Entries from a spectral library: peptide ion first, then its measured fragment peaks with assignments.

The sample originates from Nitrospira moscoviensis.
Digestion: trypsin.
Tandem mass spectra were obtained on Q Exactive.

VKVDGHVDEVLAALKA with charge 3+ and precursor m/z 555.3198
115.086 1
120.081 13
127.039 3
127.087 3
129.103 100
136.076 5
147.113 3
157.134 2
173.045 4
173.129 9
175.119 8
176.107 4
183.150 2
185.129 2
186.088 1
195.088 2
197.129 3
197.153 3
201.124 13 y2-NH3
209.128 2
213.088 2
215.139 2
216.138 3
218.150 14 y2
228.170 3 b2
235.145 3
242.187 5
256.166 4
261.160 9
301.191 6
310.116 2
318.677 2 b6²⁺
331.235 3 y3
381.187 2
383.103 2
402.274 2 y4
406.685 2
409.184 5
473.310 3 y5
490.248 4 b9²⁺
508.253 2
525.781 2
537.280 2
539.784 3 b10²⁺
547.306 3
582.308 2
586.397 2 y6
596.326 2 b11²⁺
599.303 3
600.279 4
603.851 3
623.279 2
630.396 2
636.345 2 b6
715.310 2
729.464 2
752.319 4
812.357 7
851.385 3
964.474 2
979.486 2 b9
1035.505 2
1078.558 2 b10
1106.545 3
Assignment confidence: 99%

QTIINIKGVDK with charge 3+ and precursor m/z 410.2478
85.085 2
86.097 100 imm L/I
87.056 2 imm N
101.072 6 a1
102.056 3
110.072 15
120.081 3
123.081 5
129.103 52 y1-H2O
130.087 16 y1-NH3
140.071 11
147.113 15 y1
157.098 2 internal-GV
165.091 2
167.082 2
167.104 2
169.134 2
181.084 3
183.115 2
183.150 4
184.108 4
185.092 7
187.145 7 internal-TI-CO
194.093 2
197.130 2 internal-TI-H2O
199.181 6 internal-II-CO
200.140 6 internal-IN-CO
209.140 2
212.103 7 b2-H2O
213.087 4 b2-NH3
215.140 7 internal-TI
226.120 2
227.176 2 internal-II
228.135 9 internal-IN
235.119 6
242.187 4 internal-IK
243.134 3
253.104 2
253.140 2
262.140 8 y2
267.121 2
275.209 2
280.165 2
307.177 3
325.188 5 b3-H2O
341.220 3 internal-IIN
373.183 3
387.230 5 y7²⁺
400.219 4 y4-H2O
418.230 14 y4
438.276 3 b4-H2O
443.771 5 y8²⁺
458.274 2
486.268 6
502.276 2
546.325 10 y5
552.315 8 b5-H2O
599.350 2
608.355 2
659.409 5 y6
665.400 2 b6-H2O
721.440 2
773.453 8 y7
886.533 2 y8
Assignment confidence: 99%

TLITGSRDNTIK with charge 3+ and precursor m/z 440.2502
101.072 14
110.072 5
120.081 85
123.081 10
129.103 30 y1-H2O
130.066 3
130.087 27 y1-NH3
142.123 8
143.118 8
144.081 42
147.113 29 y1
169.086 3
169.134 3
170.060 5
171.092 10
177.102 4
182.060 6
183.102 6
187.145 100 a2
199.181 6
200.971 4
204.135 4
205.099 3
213.043 3
215.139 20 b2
221.079 3
223.094 9
225.074 4
229.118 3
237.110 3
239.065 4
239.089 28
239.126 34
259.050 4
260.198 4 y2
303.215 4
323.081 3
341.091 4
366.696 4
445.739 3 y8²⁺
490.241 4
496.263 10 y9²⁺
532.286 4
552.806 10 y10²⁺
604.287 6
606.264 3
631.278 3
675.360 4
679.356 5
714.353 3
715.357 5
717.330 7
732.383 25
734.360 6
744.360 3
751.351 5
801.391 4
817.419 6
827.402 3
845.411 10
890.473 5 y8
930.501 5 a9
958.502 4 b9
991.518 6 y9
Assignment confidence: 99%

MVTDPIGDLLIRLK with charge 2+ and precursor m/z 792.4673
110.072 10
115.086 3
120.081 26
127.086 5
129.065 3
129.103 35 y1-H2O
130.065 3
130.087 6 y1-NH3
136.076 15
143.118 4 internal-IG-CO
147.113 11 y1
155.070 3
155.081 5
158.100 22
159.091 3
169.097 3
169.133 4
171.076 3
171.113 3 internal-IG
173.129 3 internal-VT-CO
183.113 4 internal-VT-H2O
183.150 30 internal-PI-CO
185.092 4 internal-DP-CO
186.124 7
197.128 3
200.103 3
201.124 8 internal-VT
203.122 100 a2
207.113 4
211.144 12 internal-PI
213.087 4 internal-DP
217.082 6 internal-TD
226.119 2
231.116 47 b2
235.108 3
240.134 3
268.166 3 internal-PIG
288.203 3
292.130 7
298.141 4 internal-VTD-H2O
316.152 4 internal-VTD
332.164 8 b3
383.192 8 internal-DPIG
416.299 11 y3
429.182 3 b4-H2O
447.191 7 b4
520.848 2 y9²⁺
529.384 8 y4
544.244 3 b5
569.373 23 y10²⁺
609.358 3 internal-PIGDLL
642.468 7 y5
661.336 6
755.551 25 y6
870.586 6 y7
878.547 4
927.600 41 y8
1009.643 8
1040.687 10 y9
1119.722 3 y10-H2O
1120.715 5 y10-NH3
1137.738 70 y10
1252.762 6 y11
1353.812 14 y12
Assignment confidence: 99%